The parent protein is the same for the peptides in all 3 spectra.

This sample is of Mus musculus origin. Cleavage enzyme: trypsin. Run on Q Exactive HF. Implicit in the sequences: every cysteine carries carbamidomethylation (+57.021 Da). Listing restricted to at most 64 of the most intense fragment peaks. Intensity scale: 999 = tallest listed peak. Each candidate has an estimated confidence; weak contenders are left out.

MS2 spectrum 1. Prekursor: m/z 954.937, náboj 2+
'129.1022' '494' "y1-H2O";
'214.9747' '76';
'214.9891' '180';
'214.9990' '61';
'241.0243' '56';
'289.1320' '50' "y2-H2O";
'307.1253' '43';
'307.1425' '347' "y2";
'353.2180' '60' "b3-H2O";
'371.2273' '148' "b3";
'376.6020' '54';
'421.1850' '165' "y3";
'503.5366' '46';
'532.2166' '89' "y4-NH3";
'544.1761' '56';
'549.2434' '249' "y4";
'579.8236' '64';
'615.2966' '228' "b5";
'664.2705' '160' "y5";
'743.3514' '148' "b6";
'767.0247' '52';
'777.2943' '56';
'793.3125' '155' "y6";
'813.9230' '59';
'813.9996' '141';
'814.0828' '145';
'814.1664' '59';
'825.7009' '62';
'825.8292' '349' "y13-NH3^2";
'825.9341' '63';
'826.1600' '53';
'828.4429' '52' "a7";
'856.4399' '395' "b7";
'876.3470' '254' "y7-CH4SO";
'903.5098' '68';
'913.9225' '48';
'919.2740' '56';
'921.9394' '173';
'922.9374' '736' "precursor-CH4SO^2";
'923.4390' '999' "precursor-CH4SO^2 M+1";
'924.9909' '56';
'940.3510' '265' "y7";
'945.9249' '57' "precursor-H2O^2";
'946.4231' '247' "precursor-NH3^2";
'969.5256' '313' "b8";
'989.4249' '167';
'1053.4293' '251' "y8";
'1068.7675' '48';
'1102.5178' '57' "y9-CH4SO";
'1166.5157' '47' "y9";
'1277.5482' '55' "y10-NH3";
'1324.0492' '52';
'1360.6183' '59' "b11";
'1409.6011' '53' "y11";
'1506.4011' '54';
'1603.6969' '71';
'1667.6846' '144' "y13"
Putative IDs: {"KLEEDQIIM[+15.9949]EDQNCK": 0.99}

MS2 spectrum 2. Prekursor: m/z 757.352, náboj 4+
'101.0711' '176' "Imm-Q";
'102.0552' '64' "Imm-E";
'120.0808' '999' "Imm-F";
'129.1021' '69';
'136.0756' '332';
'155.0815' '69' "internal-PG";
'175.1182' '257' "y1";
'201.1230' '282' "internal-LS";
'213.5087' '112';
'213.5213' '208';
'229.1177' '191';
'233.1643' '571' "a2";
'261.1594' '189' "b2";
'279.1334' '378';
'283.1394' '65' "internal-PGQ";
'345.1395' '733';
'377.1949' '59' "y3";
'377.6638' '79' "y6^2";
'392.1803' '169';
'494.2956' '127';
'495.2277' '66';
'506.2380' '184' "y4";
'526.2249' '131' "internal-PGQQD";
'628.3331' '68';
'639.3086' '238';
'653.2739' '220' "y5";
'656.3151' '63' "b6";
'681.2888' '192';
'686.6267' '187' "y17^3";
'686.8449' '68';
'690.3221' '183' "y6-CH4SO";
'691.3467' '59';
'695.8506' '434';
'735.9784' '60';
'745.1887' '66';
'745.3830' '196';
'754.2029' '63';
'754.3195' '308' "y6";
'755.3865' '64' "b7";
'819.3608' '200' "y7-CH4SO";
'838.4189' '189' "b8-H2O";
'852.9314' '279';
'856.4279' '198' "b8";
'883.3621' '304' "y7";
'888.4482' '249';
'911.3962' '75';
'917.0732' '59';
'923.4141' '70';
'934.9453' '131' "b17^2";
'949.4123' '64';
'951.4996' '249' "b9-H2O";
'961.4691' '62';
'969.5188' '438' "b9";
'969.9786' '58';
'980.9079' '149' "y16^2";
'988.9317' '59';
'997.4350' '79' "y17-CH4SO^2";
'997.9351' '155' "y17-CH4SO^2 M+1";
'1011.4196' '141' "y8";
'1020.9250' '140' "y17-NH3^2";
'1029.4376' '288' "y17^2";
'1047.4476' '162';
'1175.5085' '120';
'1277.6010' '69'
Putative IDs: {"FLSNGHVTIPGQQDKDMFQETM[+15.9949]EAMR": 0.99}

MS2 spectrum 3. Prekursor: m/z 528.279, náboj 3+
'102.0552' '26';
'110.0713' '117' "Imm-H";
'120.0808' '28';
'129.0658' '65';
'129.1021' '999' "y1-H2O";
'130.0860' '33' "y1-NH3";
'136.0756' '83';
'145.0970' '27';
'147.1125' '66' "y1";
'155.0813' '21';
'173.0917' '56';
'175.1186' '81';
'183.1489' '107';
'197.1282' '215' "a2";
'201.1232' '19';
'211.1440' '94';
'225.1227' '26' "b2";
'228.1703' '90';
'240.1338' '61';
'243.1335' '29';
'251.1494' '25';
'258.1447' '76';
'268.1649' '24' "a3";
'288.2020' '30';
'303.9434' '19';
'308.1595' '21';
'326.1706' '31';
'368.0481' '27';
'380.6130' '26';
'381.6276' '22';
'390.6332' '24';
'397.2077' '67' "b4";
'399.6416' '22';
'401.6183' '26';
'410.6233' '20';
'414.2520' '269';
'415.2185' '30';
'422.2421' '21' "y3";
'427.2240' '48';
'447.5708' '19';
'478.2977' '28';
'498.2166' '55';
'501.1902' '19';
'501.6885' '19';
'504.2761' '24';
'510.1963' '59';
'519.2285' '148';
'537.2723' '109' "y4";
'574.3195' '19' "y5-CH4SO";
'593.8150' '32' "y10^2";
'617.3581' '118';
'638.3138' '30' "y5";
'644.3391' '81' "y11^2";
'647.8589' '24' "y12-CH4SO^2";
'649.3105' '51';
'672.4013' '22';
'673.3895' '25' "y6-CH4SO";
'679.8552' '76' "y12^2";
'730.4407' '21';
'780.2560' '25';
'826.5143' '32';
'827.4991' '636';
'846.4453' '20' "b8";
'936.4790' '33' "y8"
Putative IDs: {"[-17.0265]-QIATLHAQVTDM[+15.9949]KK": 0.99}

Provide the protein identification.
Myosin-9 (Myh9, Q8VDD5).